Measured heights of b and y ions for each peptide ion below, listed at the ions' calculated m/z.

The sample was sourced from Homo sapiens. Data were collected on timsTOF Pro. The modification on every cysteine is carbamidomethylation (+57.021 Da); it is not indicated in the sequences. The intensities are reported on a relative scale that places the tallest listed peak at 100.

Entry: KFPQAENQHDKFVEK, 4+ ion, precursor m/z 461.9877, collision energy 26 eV
276.155 56 y2
276.171 87 b2
373.223 47 b3
375.224 40 y3
383.211 13 y6^2
451.740 97 y7^2
501.282 100 b4
522.292 67 y4
572.791 81 y9^2
598.278 54 b10^2
637.312 51 y10^2
650.387 74 y5
672.831 70 y11^2
765.414 45 y6
902.473 35 y7

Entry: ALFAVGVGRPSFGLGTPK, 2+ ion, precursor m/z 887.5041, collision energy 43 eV
244.166 72 y2
332.197 62 b3
345.213 71 y3
403.234 100 b4
559.324 50 b6
715.414 71 b8
806.441 55 y8
871.515 71 b9
903.493 54 y9
1215.684 17 y12
1272.706 34 y13
1372.774 15 b14

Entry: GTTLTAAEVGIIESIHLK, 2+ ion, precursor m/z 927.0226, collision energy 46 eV
373.208 47 b4
397.256 40 y3
474.256 34 b5
510.340 23 y4
545.293 63 b6
597.372 100 y5
616.330 39 b7
726.414 58 y6
745.373 65 b8
839.499 61 y7
844.441 27 b9
952.583 27 y8
1009.604 96 y9
1014.547 13 b11
1108.672 32 y10
1127.631 32 b12
1237.715 49 y11
1308.752 58 y12
1379.789 36 y13
1480.837 47 y14

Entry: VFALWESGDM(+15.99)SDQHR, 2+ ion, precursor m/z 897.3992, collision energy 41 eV
247.144 35 b2
312.178 42 y2
318.181 51 b3
431.265 100 b4
555.263 7 y4
617.345 37 b5
642.295 29 y5
746.387 26 b6
890.441 35 b8
904.358 32 y7
961.379 18 y8
1048.411 15 y9
1177.454 31 y10
1363.533 7 y11

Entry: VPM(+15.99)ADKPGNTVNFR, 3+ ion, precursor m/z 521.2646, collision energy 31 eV
322.187 40 y2
436.230 73 y3
535.299 37 y4
609.815 85 y11^2
636.346 100 y5
683.333 100 y12^2
750.389 12 y6
807.411 16 y7
904.464 42 y8
1032.558 49 y9
1147.585 75 y10

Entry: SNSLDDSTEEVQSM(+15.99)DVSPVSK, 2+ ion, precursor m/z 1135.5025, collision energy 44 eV
234.145 64 y2
289.114 41 b3
333.213 33 y3
402.198 100 b4
430.266 90 y4
517.225 20 b5
517.298 91 y5
616.366 20 y6
632.252 47 b6
719.284 11 b7
731.393 9 y7
820.332 23 b8
949.375 39 b9
965.461 55 y9
1093.519 34 y10
1177.485 35 b11
1305.544 10 b12
1321.630 39 y12
1539.612 58 b14
1551.721 32 y14
1638.753 22 y15

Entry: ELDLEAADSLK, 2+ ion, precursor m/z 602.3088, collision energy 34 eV
347.229 61 y3
358.161 100 b3
462.256 74 y4
533.293 46 y5
604.330 79 y6
733.373 57 y7
846.457 26 y8
961.484 83 y9
1074.568 13 y10

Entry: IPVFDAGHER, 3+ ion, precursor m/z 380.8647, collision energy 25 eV
304.162 51 y2
342.657 100 y6^2
441.220 45 y3
465.725 93 y8^2
498.242 65 y4
514.251 86 y9^2
569.279 72 y5
684.306 64 y6
700.366 26 b7
831.374 85 y7
930.443 44 y8